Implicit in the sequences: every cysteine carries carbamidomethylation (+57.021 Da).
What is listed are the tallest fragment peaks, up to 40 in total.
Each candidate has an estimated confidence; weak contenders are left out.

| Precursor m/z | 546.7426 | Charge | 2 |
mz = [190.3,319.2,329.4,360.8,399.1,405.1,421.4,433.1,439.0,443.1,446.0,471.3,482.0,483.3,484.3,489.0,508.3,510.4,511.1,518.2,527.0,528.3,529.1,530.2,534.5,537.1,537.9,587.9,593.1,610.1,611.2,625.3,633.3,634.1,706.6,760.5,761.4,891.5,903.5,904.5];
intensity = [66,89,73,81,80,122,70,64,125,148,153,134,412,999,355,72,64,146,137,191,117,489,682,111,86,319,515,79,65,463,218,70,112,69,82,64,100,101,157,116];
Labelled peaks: {"483.3": "y5", "903.5": "y8", "319.2": "b2", "482.0": "b3", "610.1": "b4", "593.1": "b4-17", "537.9": "prec-18^2", "484.3": "y5 isotope", "904.5": "y8 isotope"}
Possible identities:
1. [+42.0106]-M[+15.9949]EYQPGPGR (almost certain, 99%)
PTMs: acetylation on the N-terminus and oxidation on M1 | Mass error: +0.0 ppm | Share of listed intensity explained: 42% | Backbone bonds with an ion: 4 of 8 | Order not shown by the fragments: P5-R9

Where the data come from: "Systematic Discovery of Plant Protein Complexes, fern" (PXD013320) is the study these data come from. The sample material stems from Ceratopteris richardii. Conditions of this sample: run type: fraction series; material: frond extract; extract: native extract, size exclusion chromatography. The peptides come from proteins digested with trypsin. Spectrometer: Orbitrap Fusion. Fragment m/z values are accurate only to about 0.5.